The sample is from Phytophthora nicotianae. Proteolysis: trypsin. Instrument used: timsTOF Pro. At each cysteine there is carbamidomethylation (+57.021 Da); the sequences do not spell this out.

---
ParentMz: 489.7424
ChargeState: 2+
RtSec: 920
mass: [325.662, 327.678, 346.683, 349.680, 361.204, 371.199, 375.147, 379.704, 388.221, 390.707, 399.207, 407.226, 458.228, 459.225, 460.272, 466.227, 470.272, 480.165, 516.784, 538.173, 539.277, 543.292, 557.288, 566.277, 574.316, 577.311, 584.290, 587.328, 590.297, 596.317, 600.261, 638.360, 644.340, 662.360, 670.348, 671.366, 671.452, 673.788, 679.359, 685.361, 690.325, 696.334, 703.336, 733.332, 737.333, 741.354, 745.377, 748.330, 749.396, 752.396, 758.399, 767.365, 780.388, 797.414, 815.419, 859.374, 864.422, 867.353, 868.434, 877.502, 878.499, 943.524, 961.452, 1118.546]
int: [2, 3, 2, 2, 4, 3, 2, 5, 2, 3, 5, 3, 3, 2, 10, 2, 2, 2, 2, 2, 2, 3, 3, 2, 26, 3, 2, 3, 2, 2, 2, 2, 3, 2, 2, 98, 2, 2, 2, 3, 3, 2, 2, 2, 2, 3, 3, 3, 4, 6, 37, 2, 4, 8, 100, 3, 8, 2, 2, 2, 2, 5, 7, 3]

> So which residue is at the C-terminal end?
R, arginine.

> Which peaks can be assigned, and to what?
361.204 y2; 460.272 y3; 574.316 y4; 671.366 y5; 758.399 y6; 379.704 y6++; 815.419 y7; 557.288 y4-NH3; 327.678 y5-NH3++; 797.414 y7-H2O; 399.207 y7-H2O++

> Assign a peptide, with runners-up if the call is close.
YGSPNVWR (confident)